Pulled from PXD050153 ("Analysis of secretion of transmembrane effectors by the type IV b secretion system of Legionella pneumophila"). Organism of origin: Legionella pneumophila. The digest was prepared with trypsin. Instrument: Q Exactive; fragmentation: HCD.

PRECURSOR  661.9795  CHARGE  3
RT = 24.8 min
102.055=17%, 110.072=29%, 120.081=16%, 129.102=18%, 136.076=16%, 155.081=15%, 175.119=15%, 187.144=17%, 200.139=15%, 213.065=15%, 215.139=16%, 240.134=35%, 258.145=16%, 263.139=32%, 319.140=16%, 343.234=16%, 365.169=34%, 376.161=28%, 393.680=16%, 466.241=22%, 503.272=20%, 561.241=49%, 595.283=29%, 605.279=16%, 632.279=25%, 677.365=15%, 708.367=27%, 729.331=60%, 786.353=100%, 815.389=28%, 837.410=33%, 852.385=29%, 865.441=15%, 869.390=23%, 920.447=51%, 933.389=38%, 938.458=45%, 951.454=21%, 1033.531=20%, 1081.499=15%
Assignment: GTAHVEIETLM(ox)GPAGQGHY - near certain, 99%
Modifications: oxidation on M11
Formula: C85H130N24O29S
Share of listed intensity explained: 68%
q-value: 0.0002
Precursor neutral mass: 1982.917 Da
Stretches of unproven order: G1-V5, G15-Q16, H18-Y19
Fragment matches: {"imm E": 102.055, "imm H": 110.072, "imm Y": 136.076, "int GP": 155.081, "int TL-CO": 187.144, "int TL": 215.139, "y2": 319.140, "y7++": 365.169, "y3": 376.161, "y8++": 393.680, "b5": 466.241, "y5": 561.241, "b6": 595.283, "y6": 632.279, "b7": 708.367, "y7": 729.331, "y8": 786.353, "b8": 837.410, "y16-NH3++": 869.390, "b9-H2O": 920.447, "y9": 933.389, "b9": 938.458, "b10-H2O": 1033.531}